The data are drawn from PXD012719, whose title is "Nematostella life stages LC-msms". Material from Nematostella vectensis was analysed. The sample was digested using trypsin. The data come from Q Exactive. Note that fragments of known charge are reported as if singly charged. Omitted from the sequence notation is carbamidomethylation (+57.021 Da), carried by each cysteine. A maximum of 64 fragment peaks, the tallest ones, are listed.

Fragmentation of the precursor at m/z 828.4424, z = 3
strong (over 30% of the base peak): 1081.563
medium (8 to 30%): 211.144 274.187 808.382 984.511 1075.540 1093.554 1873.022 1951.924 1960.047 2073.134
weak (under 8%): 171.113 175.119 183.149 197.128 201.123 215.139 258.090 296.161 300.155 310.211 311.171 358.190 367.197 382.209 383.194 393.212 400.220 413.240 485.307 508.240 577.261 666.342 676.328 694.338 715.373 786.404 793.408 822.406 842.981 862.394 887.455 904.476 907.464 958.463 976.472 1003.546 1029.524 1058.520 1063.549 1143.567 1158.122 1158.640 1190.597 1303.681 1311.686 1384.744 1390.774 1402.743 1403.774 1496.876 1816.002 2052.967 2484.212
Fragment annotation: 175.119: y1 +R, 274.187: y2 +V, 715.373: y7, 358.190: y7^2, 786.404: y8 +A, 887.455: y9 +T, 984.511: y10 +P, 1081.563: y11 +P, 1390.774: y14 +PLV, 400.220: b4, 907.464: b9, 1093.554: b11 +SV, 1190.597: b12 +P, 1303.681: b13 +L, 1402.743: b14 +V, 1063.549: y11-H2O, 382.209: b4-H2O, 383.194: b4-NH3, 976.472: b10-H2O, 1075.540: b11-H2O, 1384.744: b14-H2O, 171.113: internal LG, 183.149: internal PL-CO, 197.128: internal VP, 211.144: internal PL, 296.161: internal TPP, 310.211: internal VPL, 367.197: internal PPTA, 393.212: internal TPPP, 508.240: internal PPPTD
Match: QLGTPPPTDSVPLVPPTAPSAADVR
Match confidence: near certain
Other contenders: none
Chemical formula: C110H179N29O36
Backbone bonds with an ion: 12 of 24
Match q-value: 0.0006
Protein: Endophilin-B1 (NEMVEDRAFT_v1g169360, A7SDK8)
Neutral mass: 2482.305 Da
Residues whose order the peaks leave open: Q1-T4, P5-D9, S10-V11, P19-D23